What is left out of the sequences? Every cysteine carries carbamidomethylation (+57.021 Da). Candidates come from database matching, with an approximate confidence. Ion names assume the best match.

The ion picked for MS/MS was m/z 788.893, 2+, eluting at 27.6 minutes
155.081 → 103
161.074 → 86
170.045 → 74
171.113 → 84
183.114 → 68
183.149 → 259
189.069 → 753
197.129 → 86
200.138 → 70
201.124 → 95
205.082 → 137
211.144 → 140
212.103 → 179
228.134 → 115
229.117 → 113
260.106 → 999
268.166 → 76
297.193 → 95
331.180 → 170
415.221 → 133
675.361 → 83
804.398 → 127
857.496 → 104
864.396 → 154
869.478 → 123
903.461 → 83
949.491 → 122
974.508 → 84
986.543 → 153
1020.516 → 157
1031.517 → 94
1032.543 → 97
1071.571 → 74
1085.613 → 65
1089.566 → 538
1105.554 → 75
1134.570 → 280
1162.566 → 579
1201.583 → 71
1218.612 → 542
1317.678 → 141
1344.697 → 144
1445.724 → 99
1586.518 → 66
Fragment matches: 155.081 internal-GP, 161.074 a2, 171.113 internal-AV, 183.149 internal-PL-CO, 189.069 b2, 201.124 internal-VE-CO, 205.082 y2, 211.144 internal-PL, 212.103 internal-GGP, 228.134 internal-GAV, 229.117 internal-VE, 260.106 b3, 268.166 internal-GPL, 415.221 y4, 864.396 b8, 869.478 y9, 1032.543 y10, 1089.566 y11, 1105.554 b11, 1134.570 a12, 1162.566 b12, 1201.583 y12-NH3, 1218.612 y12, 1317.678 y13, 1445.724 y15
Sequences that fit:
1. MGAVEGYRIAGGPLGE 99%
Mods: none; Molecular formula: C68H109N19O22S; Monoisotopic mass: 1575.7715 Da; Backbone bonds with an ion: 11 of 15

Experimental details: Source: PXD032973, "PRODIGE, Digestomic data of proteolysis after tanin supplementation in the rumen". The sample was taken from Medicago x varia. Protease digestion: not performed.